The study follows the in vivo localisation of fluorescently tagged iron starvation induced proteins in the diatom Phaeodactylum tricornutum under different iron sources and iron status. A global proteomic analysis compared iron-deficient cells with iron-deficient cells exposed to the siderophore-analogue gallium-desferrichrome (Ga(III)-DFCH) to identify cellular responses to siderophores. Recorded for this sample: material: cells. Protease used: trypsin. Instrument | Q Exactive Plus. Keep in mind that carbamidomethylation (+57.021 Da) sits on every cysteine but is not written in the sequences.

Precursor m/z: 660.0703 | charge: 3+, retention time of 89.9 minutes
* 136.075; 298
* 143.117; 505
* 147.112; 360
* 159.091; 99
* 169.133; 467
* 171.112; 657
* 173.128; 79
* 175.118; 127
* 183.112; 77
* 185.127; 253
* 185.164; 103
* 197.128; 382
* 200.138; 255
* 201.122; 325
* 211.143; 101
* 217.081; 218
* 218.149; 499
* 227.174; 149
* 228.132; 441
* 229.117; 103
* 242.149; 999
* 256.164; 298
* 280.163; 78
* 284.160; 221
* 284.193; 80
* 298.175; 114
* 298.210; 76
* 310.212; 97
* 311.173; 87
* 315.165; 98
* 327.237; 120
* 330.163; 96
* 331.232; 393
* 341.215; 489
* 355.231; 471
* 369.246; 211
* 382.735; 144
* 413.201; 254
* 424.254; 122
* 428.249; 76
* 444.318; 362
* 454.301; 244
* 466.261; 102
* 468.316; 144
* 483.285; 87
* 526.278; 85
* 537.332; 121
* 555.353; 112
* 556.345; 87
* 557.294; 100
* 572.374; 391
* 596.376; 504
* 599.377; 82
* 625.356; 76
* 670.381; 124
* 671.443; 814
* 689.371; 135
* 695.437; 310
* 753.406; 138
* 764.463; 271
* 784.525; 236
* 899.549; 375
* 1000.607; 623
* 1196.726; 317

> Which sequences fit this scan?
VAALLQVSPVTDIVQILAK (prob. 99%)

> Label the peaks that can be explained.
147.112 -> y1, 218.149 -> y2, 331.232 -> y3, 444.318 -> y4, 572.374 -> y5, 671.443 -> y6, 784.525 -> y7, 899.549 -> y8, 1000.607 -> y9, 1196.726 -> y11, 171.112 -> b2, 242.149 -> b3, 355.231 -> b4, 468.316 -> b5, 596.376 -> b6, 695.437 -> b7, 200.138 -> y2-H2O, 201.122 -> y2-NH3, 555.353 -> y5-NH3, 764.463 -> b8-H2O, 143.117 -> a2, 327.237 -> a4, 169.133 -> int(PV-CO), 185.127 -> int(AL), 197.128 -> int(PV), 217.081 -> int(TD), 227.174 -> int(LL), 228.132 -> int(QV), 229.117 -> int(DI), 256.164 -> int(AAL), 280.163 -> int(PVT-H2O), 284.160 -> int(VSP), 298.175 -> int(PVT), 298.210 -> int(ALL), 315.165 -> int(QVS), 330.163 -> int(TDI), 341.215 -> int(LQV), 369.246 -> int(AALL), 413.201 -> int(PVTD), 428.249 -> int(LQVS), 454.301 -> int(LLQV), 625.356 -> int(PVTDIV)